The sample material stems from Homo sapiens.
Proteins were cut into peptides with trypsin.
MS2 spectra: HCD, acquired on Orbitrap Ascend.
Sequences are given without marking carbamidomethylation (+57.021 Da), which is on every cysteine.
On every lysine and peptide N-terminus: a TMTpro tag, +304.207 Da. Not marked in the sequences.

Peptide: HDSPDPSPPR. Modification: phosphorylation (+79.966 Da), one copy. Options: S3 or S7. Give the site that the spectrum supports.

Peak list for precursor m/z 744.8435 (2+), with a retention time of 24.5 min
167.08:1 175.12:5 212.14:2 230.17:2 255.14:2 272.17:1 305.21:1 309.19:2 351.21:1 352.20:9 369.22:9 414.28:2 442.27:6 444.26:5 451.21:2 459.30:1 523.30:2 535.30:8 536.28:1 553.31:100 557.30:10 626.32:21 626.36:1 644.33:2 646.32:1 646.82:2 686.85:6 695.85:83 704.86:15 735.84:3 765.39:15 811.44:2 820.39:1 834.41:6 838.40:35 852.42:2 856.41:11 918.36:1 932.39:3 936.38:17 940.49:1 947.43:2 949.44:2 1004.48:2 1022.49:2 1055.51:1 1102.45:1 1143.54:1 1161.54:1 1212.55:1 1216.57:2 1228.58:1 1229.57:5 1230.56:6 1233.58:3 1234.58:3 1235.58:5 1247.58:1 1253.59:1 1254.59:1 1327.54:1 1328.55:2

A modification at S3 accounts for y5+ at 553.31, y7+ at 765.39 and b5+ at 936.38, whereas one at S7 does not. The position is S3, as in HDS(ph)PDPSPPR.

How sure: 99%
Identified fragments: y1+ 175.12; y2-NH3+ 255.14; y2+ 272.17; tag ion 305.21; y3-H2O+ 351.21; y3-NH3+ 352.20; y3+ 369.22; a1+ 414.28; b1+ 442.27; y5-H2O+ 535.30; y5-NH3+ 536.28; y5+ 553.31; b2+ 557.30; b3-H3PO4+ 626.32; parent-H3PO4++ 695.85; parent-H2O++ 735.84; y7+ 765.39; y8-H3PO4+ 834.41; b5-H3PO4+ 838.40; b5-H2O+ 918.36; y8+ 932.39; b5+ 936.38; y9-H3PO4+ 949.44; b7-H3PO4+ 1022.49; b7-H2O+ 1102.45